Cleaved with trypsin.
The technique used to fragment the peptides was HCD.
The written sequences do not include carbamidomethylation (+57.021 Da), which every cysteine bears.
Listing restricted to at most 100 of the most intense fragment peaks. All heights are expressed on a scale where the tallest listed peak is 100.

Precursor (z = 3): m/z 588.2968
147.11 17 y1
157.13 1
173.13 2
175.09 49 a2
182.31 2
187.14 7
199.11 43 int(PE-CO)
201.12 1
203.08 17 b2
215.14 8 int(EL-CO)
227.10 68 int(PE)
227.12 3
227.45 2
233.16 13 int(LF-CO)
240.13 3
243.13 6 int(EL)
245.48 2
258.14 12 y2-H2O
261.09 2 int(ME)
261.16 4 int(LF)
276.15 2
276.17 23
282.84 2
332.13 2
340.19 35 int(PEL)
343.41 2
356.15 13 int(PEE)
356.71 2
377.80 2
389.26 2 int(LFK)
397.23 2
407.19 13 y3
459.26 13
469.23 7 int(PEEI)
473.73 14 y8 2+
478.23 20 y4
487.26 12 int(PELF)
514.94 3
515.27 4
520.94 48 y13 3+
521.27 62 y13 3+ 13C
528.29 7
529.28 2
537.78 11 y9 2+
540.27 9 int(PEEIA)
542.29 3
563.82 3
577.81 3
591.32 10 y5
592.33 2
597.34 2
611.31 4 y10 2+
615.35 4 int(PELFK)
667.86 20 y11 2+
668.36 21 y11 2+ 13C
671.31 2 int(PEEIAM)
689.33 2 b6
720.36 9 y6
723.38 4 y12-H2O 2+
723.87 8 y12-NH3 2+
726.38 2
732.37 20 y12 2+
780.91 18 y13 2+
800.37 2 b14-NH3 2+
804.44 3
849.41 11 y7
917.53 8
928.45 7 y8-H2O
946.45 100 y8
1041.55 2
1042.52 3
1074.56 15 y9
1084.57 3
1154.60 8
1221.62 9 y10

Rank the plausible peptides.
AMPELFKPEEIAMEK - confident, 99%